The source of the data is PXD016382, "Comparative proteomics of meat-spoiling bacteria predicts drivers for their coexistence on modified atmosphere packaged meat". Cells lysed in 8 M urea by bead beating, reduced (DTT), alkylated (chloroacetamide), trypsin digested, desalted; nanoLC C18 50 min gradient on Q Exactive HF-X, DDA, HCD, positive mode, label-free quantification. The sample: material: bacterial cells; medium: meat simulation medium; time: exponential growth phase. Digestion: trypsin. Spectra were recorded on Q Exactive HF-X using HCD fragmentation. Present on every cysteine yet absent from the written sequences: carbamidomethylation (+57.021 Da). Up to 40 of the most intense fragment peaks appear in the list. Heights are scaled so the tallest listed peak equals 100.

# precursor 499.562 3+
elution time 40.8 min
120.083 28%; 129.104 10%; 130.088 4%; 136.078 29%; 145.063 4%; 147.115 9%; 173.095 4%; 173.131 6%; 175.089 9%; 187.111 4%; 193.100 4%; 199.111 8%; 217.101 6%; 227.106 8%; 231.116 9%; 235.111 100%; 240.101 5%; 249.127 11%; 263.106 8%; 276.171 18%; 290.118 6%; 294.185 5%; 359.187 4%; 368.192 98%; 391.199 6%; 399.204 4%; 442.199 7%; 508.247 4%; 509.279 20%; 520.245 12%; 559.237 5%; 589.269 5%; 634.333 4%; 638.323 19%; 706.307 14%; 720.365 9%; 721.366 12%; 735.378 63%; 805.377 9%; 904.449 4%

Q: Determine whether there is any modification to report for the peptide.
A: Modifications to report: none.

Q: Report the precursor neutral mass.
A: By the relation M = (m/z − 1.00728) × 3, M is 1495.664 Da.

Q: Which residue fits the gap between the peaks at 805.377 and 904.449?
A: The match is valine (V): gap 99.072, residue mass 99.068.

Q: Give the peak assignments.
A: 147.115 is y1, 399.204 is y3, 559.237 is y4, 706.307 is y5, 805.377 is y6, 904.449 is y7, 129.104 is y1-H2O, 130.088 is y1-NH3, 508.247 is y8-NH3²⁺, 145.063 is a2, 120.083 is immonium F, 136.078 is immonium Y

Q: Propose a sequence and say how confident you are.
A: DGYEQVVFCHDK (0.99)

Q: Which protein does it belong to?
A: Branched-chain amino acid dehydrogenase (bcd, A0A1D2KIR8, Brochothrix thermosphacta), residues 9 to 20.